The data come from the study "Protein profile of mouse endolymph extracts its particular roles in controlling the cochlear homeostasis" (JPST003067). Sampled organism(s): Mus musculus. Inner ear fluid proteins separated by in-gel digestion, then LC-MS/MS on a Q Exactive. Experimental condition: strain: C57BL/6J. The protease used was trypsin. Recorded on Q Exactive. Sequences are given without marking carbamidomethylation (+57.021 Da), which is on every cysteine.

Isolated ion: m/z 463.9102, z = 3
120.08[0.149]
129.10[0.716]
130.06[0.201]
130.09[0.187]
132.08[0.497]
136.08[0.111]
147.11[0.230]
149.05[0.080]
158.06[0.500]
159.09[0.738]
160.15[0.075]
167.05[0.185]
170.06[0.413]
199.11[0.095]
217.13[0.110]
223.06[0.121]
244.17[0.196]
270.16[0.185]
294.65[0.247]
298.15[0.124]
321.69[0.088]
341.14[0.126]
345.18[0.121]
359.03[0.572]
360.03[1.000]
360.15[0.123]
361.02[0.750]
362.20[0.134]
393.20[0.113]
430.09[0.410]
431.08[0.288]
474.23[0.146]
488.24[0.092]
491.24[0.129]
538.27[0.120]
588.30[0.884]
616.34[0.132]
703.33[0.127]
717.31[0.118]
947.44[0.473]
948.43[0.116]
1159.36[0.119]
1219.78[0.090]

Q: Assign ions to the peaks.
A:
- 147.11: y(1)
- 362.20: y(3)
- 491.24: y(4)
- 588.30: y(5)
- 294.65: y(5)++
- 703.33: y(6)
- 947.44: y(8)
- 474.23: y(8)++
- 538.27: y(9)++
- 129.10: y(1)-H2O
- 130.09: y(1)-NH3
- 345.18: y(3)-NH3
- 298.15: b(2)-NH3
- 393.20: b(6)-NH3++
- 341.14: PEN internal
- 360.15: PFD internal
- 120.08: F immonium
- 159.09: W immonium

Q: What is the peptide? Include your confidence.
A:
1) WKKPFDPENTK (confident, 99%)

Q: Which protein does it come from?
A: Alpha-1-antitrypsin 1-5 (Serpina1e, Q00898), residues 212 to 222.

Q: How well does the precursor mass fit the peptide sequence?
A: Compared with the calculated m/z (463.9102), the error amounts to -0.1 ppm.

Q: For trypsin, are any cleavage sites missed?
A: Missed sites: 1, after K2.